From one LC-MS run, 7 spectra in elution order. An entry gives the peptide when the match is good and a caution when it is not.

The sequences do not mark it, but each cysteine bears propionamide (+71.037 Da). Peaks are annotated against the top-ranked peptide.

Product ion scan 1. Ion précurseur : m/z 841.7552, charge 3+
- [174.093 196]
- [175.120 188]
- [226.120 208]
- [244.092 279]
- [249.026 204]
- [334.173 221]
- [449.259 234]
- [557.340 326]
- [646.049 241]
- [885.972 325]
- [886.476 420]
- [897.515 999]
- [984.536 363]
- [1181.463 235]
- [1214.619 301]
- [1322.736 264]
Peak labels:
897.515 → y_9
886.476 → y_17 2+ M+1
984.536 → y_10
557.340 → y_5
885.972 → y_17 2+
244.092 → b_3-H2O
1322.736 → y_13
449.259 → y_9 2+
226.120 → internal PQ
Proposed peptide: SSSLEM(ox)TPYSTPQLSPAATPANKK via the M+1 peak - possible, 60%

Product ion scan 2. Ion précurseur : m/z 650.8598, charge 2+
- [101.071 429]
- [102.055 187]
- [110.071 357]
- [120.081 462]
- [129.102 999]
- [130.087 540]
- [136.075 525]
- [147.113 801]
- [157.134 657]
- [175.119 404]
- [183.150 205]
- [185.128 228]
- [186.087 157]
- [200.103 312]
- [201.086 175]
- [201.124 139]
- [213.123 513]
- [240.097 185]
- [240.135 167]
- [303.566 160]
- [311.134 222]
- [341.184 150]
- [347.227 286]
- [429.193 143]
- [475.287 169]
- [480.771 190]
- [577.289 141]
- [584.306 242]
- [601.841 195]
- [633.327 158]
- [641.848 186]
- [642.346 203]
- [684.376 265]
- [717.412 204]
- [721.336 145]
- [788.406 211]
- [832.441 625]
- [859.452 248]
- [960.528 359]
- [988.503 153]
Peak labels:
129.102 → y_1-H2O
147.113 → y_1
832.441 → y_7
130.087 → y_1-NH3
213.123 → b_2
101.071 → Q immonium
960.528 → y_8
347.227 → y_3
584.306 → b_5
185.128 → a_2
717.412 → y_6
642.346 → parent-NH3 2+
480.771 → y_8 2+
102.055 → E immonium
641.848 → parent-H2O 2+
475.287 → y_4
341.184 → b_3
Proposed peptide: (fo)-IAQKDIEQSIK - probable, 85%

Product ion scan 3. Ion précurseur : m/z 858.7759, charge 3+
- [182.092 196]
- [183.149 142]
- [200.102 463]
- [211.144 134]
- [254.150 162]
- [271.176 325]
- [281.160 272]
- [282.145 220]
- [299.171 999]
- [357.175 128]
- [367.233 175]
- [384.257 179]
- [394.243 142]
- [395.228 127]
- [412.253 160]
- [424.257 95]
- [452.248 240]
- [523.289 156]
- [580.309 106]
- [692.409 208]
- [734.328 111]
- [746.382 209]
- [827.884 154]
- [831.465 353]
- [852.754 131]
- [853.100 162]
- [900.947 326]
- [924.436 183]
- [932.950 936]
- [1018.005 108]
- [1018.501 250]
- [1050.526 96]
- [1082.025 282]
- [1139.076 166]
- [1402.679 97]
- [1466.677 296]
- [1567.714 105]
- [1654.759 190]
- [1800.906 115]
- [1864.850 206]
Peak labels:
299.171 → b_3
932.950 → y_17 2+
200.102 → b_2
271.176 → a_3
1466.677 → y_13
1082.025 → y_21 2+
281.160 → b_3-H2O
1018.501 → y_19 2+ M+1
452.248 → b_5-NH3
282.145 → b_3-NH3
692.409 → b_8-H2O
182.092 → b_2-H2O
1654.759 → y_15
924.436 → y_17-NH3 2+
384.257 → a_4
853.100 → parent-NH3 3+
412.253 → b_4
523.289 → b_6-NH3
827.884 → y_15 2+
183.149 → internal LP-CO
394.243 → b_4-H2O
211.144 → internal LP
395.228 → b_4-NH3
1018.005 → y_19 2+
580.309 → b_7-NH3
1567.714 → y_14
Proposed peptide: QAVLGAGLPISTPCTTINKVCASGM - probable, 90%

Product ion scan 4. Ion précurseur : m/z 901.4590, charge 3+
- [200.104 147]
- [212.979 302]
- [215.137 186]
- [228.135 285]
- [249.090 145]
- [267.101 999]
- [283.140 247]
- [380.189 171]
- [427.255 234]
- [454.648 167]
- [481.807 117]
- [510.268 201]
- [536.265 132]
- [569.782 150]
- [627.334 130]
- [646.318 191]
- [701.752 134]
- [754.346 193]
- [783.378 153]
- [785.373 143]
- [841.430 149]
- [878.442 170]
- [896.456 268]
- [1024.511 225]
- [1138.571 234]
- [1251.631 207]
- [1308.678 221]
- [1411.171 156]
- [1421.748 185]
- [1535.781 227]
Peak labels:
267.101 → y_2
228.135 → internal NL
896.456 → b_7
283.140 → internal NPA
1138.571 → b_9
1535.781 → b_13
1024.511 → b_8
1308.678 → b_11
1251.631 → b_10
754.346 → y_7-H2O
646.318 → b_11-NH3 2+
215.137 → internal TL
1421.748 → b_12
380.189 → y_3
878.442 → b_7-H2O
783.378 → b_6
569.782 → b_9 2+
249.090 → y_2-H2O
Proposed peptide: FQEHLQLQNLGINPANIGFSTLTM(ox) - probable, 90%

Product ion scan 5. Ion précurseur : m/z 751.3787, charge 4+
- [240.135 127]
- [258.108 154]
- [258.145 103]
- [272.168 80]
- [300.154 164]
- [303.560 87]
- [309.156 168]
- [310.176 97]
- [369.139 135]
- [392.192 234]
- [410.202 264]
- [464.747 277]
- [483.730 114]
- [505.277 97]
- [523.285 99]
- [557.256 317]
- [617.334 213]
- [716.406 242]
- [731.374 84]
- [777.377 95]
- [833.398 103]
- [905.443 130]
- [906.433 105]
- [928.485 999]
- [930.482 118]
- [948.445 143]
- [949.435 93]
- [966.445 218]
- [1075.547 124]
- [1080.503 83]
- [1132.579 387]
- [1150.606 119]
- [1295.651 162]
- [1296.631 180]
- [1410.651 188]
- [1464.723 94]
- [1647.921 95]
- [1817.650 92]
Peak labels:
928.485 → y_8
1132.579 → y_10
557.256 → b_5
464.747 → y_8 2+
410.202 → internal PPNT
716.406 → y_6
966.445 → b_9
617.334 → y_5
1410.651 → y_12
309.156 → internal PPN
300.154 → b_3
1295.651 → y_11
258.108 → internal EQ
948.445 → b_9-H2O
905.443 → y_17 2+
240.135 → internal IGS-H2O
1075.547 → y_9
258.145 → internal IGS
523.285 → internal PPNTL
310.176 → y_2
949.435 → b_9-NH3
Proposed peptide: VAEEQPPNTLIGSLAADYGFPDVGHLYK via the M+1 peak - probable, 90%

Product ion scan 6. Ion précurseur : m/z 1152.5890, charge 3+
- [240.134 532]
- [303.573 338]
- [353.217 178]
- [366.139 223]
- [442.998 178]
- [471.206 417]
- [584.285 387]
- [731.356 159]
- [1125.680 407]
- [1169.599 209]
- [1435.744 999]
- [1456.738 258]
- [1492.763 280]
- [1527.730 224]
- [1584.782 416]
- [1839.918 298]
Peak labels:
1435.744 → y_26 2+
240.134 → internal PAA
471.206 → b_5
1584.782 → y_14
584.285 → b_6
1839.918 → y_17
1456.738 → y_12
353.217 → internal PAAL
731.356 → y_6-H2O
Proposed peptide: GCPAALPLSNLYETLGVVGATTTQLYTDRTEK via the M+2 peak - possible, 55%

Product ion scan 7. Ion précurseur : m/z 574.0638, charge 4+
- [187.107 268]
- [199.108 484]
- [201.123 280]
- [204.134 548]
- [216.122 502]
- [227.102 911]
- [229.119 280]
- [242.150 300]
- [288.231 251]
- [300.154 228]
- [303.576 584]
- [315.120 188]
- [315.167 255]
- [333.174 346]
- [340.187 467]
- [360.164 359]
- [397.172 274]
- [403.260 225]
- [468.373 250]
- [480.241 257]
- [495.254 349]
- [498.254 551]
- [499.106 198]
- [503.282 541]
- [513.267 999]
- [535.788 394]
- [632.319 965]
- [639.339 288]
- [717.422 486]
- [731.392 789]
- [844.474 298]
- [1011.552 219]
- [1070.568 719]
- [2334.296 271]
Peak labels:
513.267 → b_5
632.319 → y_6
227.102 → internal PE
731.392 → y_7
1070.568 → y_10
498.254 → internal PATID
204.134 → y_2
503.282 → y_5
199.108 → internal PE-CO
340.187 → internal LPE
535.788 → y_10 2+
495.254 → b_5-H2O
333.174 → y_3
242.150 → b_2
844.474 → y_8
201.123 → internal LD-CO
229.119 → internal LD
397.172 → b_4-NH3
187.107 → y_2-NH3
315.167 → y_3-H2O
300.154 → internal VEA
Proposed peptide: QLDGVPATIDVLPEIVEAVEGK via the M+1 peak - probable, 90%

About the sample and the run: organism=Bos taurus. Sample details: strain: German Holstein; material: kidney cortex and medulla; medium: total mixed ration, 15% crude protein. Protease for the digest: trypsin. Instrument = Q Exactive HF.